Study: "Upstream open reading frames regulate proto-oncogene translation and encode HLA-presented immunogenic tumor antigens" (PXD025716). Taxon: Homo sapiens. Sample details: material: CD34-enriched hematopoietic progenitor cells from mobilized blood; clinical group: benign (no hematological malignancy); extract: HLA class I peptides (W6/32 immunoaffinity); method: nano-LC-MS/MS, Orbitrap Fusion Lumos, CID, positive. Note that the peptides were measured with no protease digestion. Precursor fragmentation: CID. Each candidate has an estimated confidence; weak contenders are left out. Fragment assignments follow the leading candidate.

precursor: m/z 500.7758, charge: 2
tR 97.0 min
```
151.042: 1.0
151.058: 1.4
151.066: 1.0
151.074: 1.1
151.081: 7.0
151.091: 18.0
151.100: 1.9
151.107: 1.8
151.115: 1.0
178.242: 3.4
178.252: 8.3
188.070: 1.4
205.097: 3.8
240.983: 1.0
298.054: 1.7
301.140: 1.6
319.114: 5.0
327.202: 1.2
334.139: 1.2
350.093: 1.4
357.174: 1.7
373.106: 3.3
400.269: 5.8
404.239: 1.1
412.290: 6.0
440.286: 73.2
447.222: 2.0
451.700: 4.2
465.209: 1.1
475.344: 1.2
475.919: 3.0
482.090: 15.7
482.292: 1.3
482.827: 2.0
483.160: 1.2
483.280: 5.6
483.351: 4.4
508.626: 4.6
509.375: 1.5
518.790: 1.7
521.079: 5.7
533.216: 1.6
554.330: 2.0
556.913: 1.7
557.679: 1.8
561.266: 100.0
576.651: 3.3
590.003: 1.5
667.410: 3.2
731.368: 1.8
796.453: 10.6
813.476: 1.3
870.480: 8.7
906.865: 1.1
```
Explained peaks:
y1+	205.097
b4+	327.202
y2+	334.139
int. NIE	357.174
a5+	412.290
b5+	440.286
y3+	447.222
b6+	554.330
y4+	561.266
b7+	667.410
y6+	731.368
b8+	796.453
Sequence: GVIGINIEW 99%
Modifications: none
Elemental formula: C47H73N11O13
Monoisotopic mass: 999.5389 Da
Error: -1.9 ppm
Share of listed intensity explained: 59%
Cleavages seen: 6 of 8
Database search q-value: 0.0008
Protein: P2X purinoceptor 5 (P2RX5, Q93086)
Protein's organism: Homo sapiens
Order taken from the database: G1-I3